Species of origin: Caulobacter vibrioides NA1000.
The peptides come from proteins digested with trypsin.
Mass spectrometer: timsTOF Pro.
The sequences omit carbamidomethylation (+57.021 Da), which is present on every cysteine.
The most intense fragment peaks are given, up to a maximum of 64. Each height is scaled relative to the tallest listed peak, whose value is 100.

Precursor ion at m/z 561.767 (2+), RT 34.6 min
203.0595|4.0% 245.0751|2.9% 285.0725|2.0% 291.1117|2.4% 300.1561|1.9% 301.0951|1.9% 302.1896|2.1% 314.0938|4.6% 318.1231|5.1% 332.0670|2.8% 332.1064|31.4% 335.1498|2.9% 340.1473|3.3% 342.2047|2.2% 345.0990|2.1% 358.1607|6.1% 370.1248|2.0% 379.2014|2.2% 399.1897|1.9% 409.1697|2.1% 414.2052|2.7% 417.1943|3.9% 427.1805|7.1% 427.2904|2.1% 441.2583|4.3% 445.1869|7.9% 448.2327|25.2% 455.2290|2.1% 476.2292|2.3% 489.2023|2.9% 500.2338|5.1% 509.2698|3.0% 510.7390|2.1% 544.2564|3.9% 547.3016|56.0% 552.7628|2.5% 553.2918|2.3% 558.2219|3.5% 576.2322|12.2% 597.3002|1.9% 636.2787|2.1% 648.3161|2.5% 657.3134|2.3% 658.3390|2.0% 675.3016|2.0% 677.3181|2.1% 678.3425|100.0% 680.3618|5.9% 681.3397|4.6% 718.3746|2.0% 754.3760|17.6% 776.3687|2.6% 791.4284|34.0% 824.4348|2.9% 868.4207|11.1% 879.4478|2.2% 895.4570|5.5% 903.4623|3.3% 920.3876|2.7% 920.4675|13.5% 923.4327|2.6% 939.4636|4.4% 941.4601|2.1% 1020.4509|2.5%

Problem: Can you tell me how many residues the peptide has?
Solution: Residues: 9.

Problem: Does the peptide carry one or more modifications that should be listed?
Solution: No, there is none to report.

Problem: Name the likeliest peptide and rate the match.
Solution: SDELMVLCR
Estimated confidence: almost certain
Next best: none found

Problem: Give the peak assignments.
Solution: y2 (335.1498), y3 (448.2327), y4 (547.3016), y5 (678.3425), y6 (791.4284), y7 (920.4675), b3 (332.1064), b5 (576.2322), b6 (675.3016), y2-NH3 (318.1231), b4-H2O (427.1805), b5-H2O (558.2219), parent-H2O++ (552.7628), internal DE (245.0751), internal DEL-H2O (340.1473), internal DEL (358.1607), internal DELM (489.2023)

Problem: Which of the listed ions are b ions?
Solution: b3, b5 and b6.

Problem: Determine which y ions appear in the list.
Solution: y2, y3, y4, y5, y6 and y7.

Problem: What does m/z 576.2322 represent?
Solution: Ion b5 is the peak at m/z 576.2322: the first 5 residues (SDELM), charge 1+.